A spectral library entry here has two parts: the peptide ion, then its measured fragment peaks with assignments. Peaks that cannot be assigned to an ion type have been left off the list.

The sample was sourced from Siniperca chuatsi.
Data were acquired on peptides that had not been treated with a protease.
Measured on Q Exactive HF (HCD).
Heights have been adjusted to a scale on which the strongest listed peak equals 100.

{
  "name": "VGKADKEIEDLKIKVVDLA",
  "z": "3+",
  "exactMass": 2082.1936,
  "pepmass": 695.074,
  "peak_list": [[102.055,13,"imm. E"],[129.103,100,"a2+"],[157.097,6,"b2+"],[203.139,21,"y2+"],[285.192,6,"b3+"],[314.172,4,"internal VVD"],[356.231,9,"b4+"],[421.242,4,"b8++"],[443.287,3,"y8++"],[471.256,8,"b5+"],[485.764,4,"b9++"],[499.836,5,"y9++"],[543.278,7,"b10++"],[599.355,6,"b6+"],[599.817,3,"b11++"],[613.356,3,"y11-NH3++"],[644.397,4,"y6+"],[662.049,5,"y18+++"],[663.865,3,"b12++"],[689.063,3,"p-H2O+++"],[710.388,6,"b7-H2O+"],[711.380,4,"b7-NH3+"],[720.414,6,"b13++"],[728.392,6,"b7+"],[757.488,7,"y7+"],[784.463,5,"b14++"],[833.991,8,"b15++"],[841.492,7,"b8+"],[855.985,5,"y15-NH3++"],[883.525,8,"b16++"],[885.593,4,"y8+"],[891.500,6,"y16-NH3++"],[900.008,5,"y16++"],[941.025,9,"b17++"],[970.525,3,"b9+"],[1085.553,11,"b10+"],[1198.637,5,"b11+"]]
}
How sure: very strong